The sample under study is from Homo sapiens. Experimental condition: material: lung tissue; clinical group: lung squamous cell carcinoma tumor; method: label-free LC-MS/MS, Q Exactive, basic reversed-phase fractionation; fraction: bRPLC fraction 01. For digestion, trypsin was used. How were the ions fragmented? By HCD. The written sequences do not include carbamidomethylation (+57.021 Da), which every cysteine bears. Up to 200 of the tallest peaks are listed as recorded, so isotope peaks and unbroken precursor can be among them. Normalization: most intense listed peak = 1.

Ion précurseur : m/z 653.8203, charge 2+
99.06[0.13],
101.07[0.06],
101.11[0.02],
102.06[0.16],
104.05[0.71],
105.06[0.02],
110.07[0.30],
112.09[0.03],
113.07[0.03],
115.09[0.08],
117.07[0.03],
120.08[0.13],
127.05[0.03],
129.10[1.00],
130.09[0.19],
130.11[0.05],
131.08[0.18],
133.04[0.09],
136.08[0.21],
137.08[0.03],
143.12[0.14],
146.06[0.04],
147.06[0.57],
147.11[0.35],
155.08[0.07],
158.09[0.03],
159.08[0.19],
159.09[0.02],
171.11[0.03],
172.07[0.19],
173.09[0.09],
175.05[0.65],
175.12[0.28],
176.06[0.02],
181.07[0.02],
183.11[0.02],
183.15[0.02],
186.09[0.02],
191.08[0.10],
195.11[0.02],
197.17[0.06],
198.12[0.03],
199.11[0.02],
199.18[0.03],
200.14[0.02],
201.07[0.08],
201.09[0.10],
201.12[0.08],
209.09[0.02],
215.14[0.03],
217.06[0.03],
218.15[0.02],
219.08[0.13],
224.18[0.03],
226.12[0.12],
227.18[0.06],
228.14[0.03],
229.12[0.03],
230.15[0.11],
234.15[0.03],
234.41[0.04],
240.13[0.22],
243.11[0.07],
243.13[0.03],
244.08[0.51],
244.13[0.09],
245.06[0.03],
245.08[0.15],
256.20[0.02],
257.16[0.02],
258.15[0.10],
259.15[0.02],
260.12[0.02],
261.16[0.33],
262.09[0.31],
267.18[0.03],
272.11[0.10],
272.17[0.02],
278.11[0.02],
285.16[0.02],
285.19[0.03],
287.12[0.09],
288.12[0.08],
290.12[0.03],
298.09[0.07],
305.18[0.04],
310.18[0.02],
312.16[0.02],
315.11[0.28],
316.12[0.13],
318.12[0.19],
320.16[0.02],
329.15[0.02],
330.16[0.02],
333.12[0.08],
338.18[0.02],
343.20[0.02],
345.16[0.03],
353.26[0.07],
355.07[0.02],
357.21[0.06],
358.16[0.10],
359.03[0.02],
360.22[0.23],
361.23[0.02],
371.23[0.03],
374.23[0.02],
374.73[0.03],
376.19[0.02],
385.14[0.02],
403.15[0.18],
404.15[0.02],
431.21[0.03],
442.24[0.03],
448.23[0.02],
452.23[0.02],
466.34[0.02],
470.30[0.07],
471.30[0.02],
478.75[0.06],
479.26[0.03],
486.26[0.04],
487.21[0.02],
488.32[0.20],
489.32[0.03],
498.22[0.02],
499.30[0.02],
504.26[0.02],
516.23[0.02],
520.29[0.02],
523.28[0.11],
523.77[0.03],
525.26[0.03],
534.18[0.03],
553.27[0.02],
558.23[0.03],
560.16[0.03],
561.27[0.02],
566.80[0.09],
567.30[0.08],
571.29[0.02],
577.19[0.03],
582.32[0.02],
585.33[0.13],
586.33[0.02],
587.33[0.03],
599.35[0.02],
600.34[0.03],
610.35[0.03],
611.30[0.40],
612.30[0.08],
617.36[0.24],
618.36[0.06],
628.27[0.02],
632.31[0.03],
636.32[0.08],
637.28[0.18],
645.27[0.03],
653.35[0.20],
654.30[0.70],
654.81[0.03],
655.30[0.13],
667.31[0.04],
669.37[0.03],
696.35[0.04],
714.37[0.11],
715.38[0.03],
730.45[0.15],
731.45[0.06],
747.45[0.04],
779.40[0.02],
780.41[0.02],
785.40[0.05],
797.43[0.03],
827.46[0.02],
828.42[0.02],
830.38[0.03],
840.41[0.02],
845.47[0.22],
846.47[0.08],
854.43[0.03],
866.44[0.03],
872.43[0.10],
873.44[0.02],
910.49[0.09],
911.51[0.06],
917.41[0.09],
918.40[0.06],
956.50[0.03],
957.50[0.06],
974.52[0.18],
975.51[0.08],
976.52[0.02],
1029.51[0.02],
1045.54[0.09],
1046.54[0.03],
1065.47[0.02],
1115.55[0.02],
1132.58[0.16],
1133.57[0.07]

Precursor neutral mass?
1305.626 Da, obtained as 2 × (m/z − 1.00728).

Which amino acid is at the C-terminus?
Residue: lysine (K).

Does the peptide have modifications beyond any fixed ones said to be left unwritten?
Yes, carbamylation on the N-terminus.

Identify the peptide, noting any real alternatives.
[Carbamyl]-MSAEDIEKVNK
Assignment confidence: 0.99

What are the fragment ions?
147.11,y1
261.16,y2
360.22,y3
488.32,y4
617.36,y5
730.45,y6
845.47,y7
974.52,y8
523.28,y9++
1132.58,y10
566.80,y10++
175.05,b1
262.09,b2
333.12,b3
577.19,b5
129.10,y1-H2O
130.09,y1-NH3
244.13,y2-NH3
343.20,y3-NH3
599.35,y5-H2O
600.34,y5-NH3
357.21,y6-NH3++
827.46,y7-H2O
956.50,y8-H2O
957.50,y8-NH3
478.75,y8-H2O++
1115.55,y10-NH3
244.08,b2-H2O
315.11,b3-H2O
147.06,a1
131.08,internal-SA-CO
159.08,internal-SA
173.09,internal-AE-CO
201.09,internal-AE
201.12,internal-DI-CO
215.14,internal-IE-CO
229.12,internal-DI
230.15,internal-EK-CO
240.13,internal-EK-H2O
243.13,internal-IE
245.08,internal-ED
258.15,internal-EK
288.12,internal-SAE
358.16,internal-EDI
371.23,internal-IEK
403.15,internal-SAED
486.26,internal-DIEK
487.21,internal-EDIE
101.11,imm K
102.06,imm E
104.05,imm M
105.06,imm M isotope
130.11,y1-H2O isotope
176.06,b1 isotope
259.15,internal-EK isotope
361.23,y3 isotope
404.15,internal-SAED isotope
479.26,y8-H2O++ isotope
489.32,y4 isotope
618.36,y5 isotope
731.45,y6 isotope
846.47,y7 isotope

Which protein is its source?
Malignant T-cell-amplified sequence 1 (MCTS1, Q9ULC4), residues 150 to 160 (not unique: other genes encoding it, 1).

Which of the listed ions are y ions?
y1, y2, y3, y4, y5, y6, y7, y8, y9 and y10.

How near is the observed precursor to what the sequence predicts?
Using the theoretical m/z of 653.8190, one obtains an error of +2.0 ppm.